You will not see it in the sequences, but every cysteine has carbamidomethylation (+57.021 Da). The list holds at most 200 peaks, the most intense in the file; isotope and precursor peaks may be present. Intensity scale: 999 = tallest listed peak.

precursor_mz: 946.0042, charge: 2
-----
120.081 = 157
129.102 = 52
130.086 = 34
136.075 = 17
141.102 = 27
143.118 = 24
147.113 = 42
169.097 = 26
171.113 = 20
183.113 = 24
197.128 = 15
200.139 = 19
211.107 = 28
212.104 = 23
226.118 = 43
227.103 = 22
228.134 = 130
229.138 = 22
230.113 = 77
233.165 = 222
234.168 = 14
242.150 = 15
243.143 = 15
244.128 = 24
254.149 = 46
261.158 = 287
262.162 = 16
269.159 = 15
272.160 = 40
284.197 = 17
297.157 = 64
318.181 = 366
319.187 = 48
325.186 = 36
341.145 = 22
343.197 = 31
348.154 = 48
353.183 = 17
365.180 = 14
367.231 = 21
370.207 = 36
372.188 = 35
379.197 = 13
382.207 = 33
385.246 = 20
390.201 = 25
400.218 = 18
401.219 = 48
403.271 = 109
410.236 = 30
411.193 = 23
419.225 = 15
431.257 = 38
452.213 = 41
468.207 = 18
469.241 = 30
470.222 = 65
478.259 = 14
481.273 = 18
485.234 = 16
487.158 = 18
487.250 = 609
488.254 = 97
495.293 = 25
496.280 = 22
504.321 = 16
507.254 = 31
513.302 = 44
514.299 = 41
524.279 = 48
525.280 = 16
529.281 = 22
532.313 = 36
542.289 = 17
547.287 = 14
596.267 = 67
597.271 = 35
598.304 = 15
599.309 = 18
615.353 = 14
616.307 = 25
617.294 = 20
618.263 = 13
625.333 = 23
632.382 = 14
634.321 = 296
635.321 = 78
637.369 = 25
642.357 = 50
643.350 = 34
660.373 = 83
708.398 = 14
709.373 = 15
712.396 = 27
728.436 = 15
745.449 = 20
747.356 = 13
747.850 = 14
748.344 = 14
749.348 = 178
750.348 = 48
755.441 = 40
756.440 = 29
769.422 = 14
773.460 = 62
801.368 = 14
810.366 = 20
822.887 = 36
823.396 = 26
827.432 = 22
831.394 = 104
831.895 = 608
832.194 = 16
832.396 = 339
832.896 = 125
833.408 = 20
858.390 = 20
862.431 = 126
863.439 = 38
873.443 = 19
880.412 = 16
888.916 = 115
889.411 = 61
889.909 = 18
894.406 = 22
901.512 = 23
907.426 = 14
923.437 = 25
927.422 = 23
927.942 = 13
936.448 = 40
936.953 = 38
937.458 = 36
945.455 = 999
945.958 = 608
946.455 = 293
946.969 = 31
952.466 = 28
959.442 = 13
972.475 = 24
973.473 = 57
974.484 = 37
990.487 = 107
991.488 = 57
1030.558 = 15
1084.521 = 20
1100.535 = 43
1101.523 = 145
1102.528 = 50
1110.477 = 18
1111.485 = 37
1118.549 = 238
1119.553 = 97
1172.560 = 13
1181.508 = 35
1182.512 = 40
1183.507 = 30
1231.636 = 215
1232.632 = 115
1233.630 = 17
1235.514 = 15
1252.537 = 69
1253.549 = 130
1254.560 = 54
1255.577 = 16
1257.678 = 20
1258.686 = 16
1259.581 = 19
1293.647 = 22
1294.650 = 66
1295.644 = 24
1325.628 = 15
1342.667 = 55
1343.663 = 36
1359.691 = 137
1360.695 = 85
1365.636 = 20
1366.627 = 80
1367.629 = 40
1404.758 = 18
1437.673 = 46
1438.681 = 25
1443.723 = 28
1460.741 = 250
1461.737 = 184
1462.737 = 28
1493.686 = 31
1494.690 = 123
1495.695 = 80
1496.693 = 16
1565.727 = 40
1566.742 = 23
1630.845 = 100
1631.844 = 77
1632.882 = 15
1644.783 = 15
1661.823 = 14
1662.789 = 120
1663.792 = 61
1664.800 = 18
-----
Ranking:
* FLGLTQIQQLDFPENK - high
PTMs: none
Calculated monoisotopic mass: 1889.9887 Da
Cleavages seen: 14 of 15
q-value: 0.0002
Protein match: Lactoylglutathione lyase (AO090003000140, Q2UM50)
Location: 29-44
Taxon: Aspergillus oryzae
Neutral mass: 1889.994 Da
Annotated peaks: immonium F (120.081), y1-H2O (129.102), y1-NH3 (130.086), int. LG-CO (143.118), y1 (147.113), int. LG (171.113), int. TQ-H2O (212.104), int. PE (227.103), int. TQ (230.113), a2 (233.165), a2 13C (234.168), int. QI (242.150), y2-NH3 (244.128), int. GLT-H2O (254.149), b2 (261.158), b2 13C (262.162), int. GLT (272.160), int. LGL (284.197), b3 (318.181), b3 13C (319.187), int. LTQ-H2O (325.186), int. PEN (341.145), int. LTQ (343.197), int. QIQ (370.207), y3-H2O (372.188), int. LGLT (385.246), y3 (390.201), int. GLTQ (400.218), y4-H2O (469.241), y4-NH3 (470.222), int. QQLD (485.234), y4 (487.250), y4 13C (488.254), a5 (504.321), b5 (532.313), y5-H2O (616.307), y5-NH3 (617.294), y5 (634.321), y5 13C (635.321), b6-H2O (642.357), b6-NH3 (643.350), b6 (660.373), y6 (749.348), y6 13C (750.348), b7-H2O (755.441), b7-H2O 13C (756.440), b7 (773.460), y7 (862.431), y7 13C (863.439), b8 (901.512), y8-H2O (972.475), y8-NH3 (973.473), y8-NH3 13C (974.484), y8 (990.487), y8 13C (991.488), y9-H2O (1100.535), y9-NH3 (1101.523), y9-NH3 13C (1102.528), y9 (1118.549), y9 13C (1119.553), y10 (1231.636), y10 13C (1232.632), y10 13C2 (1233.630), b11 (1257.678), b11 13C (1258.686), y11-NH3 (1342.667), y11-NH3 13C (1343.663), y11 (1359.691), y11 13C (1360.695), b12 (1404.758), y12-NH3 (1443.723), y12 (1460.741), y12 13C (1461.737), y12 13C2 (1462.737), b14 (1630.845), b14 13C (1631.844)

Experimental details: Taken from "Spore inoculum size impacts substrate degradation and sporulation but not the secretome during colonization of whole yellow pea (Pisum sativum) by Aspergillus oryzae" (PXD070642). The study covers Lathyrus oleraceus and Aspergillus oryzae RIB40. Conditions of this sample: material: aqueous extract of colonized pea; time: 7 days; medium: whole yellow pea (solid-state fermentation). Protein digestion was performed with trypsin. Acquisition was done on Orbitrap Exploris 480.